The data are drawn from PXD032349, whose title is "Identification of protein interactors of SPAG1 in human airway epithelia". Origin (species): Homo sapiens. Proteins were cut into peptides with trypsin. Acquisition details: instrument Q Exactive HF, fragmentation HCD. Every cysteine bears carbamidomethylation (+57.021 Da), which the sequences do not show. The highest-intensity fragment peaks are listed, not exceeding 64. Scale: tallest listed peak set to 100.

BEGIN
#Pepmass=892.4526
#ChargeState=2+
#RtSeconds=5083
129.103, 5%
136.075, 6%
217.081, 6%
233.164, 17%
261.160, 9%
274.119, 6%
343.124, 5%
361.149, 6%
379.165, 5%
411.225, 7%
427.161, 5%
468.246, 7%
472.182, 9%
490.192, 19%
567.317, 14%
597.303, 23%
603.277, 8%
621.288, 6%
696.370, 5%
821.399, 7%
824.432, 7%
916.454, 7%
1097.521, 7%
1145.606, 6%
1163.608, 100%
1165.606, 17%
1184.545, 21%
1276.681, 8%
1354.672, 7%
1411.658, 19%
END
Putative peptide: GSFSEIPELQVWYTK
Est. probability: 99%
Modifications: none
Molecular formula: C84H122N18O25
Precursor error: +4.4 ppm
Explained intensity: 65%
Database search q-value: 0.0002
Protein: Galactocerebrosidase (GALC, P54803)
Taxon: Homo sapiens
Precursor neutral mass: 1782.891 Da
Residues the ladder does not order: G1-S4, P7-L9, Y13-K15
Marked peaks:
y(3)	411.225
y(4)	597.303
y(5)	696.370
y(6)	824.432
y(9)	1163.608
y(10)	1276.681
b(4)	379.165
b(6)	621.288
y(1)-H2O	129.103
y(9)-H2O	1145.606
b(3)-H2O	274.119
b(4)-H2O	361.149
b(5)-H2O	490.192
b(6)-H2O	603.277
internal SE	217.081
internal PELQ	468.246
internal PELQV	567.317
immonium Y	136.075